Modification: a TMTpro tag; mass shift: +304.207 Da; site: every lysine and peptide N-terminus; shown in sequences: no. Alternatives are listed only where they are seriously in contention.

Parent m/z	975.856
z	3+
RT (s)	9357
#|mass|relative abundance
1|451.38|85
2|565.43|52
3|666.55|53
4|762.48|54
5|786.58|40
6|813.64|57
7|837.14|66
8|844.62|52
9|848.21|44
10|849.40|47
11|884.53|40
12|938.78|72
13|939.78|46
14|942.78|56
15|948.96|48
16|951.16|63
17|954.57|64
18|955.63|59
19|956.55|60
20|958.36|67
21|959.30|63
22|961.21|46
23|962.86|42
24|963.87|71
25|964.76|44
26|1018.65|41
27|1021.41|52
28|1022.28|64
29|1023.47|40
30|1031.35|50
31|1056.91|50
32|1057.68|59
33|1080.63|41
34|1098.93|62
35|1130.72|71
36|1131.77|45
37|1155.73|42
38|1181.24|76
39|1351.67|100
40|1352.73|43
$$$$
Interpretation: QDTISPEFEPVFSLFAFTNK
Probability: 0.90
PTMs: only the fixed ones | Bond coverage: 9 of 19 | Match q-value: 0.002 | Protein: Elongator complex protein 2 (ELP2, Q6IA86) | Position in protein: 644-663 | Organism: Homo sapiens | Neutral mass: 2924.546 Da
Peaks accounted for: 451.38: y1, 565.43: y2, 666.55: y3, 813.64: y4, 884.53: y5, 762.48: b4, 849.40: b5, 1351.67: b9, 848.21: b12^2+, 1130.72: b17^2+, 1181.24: b18^2+, 1352.73: b9 isotope

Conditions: Species: Homo sapiens. Protease: trypsin. For these measurements the instrument was Orbitrap Fusion Lumos and fragmentation was done by CID. Fragment masses are of low resolution, good to about 0.5 m/z.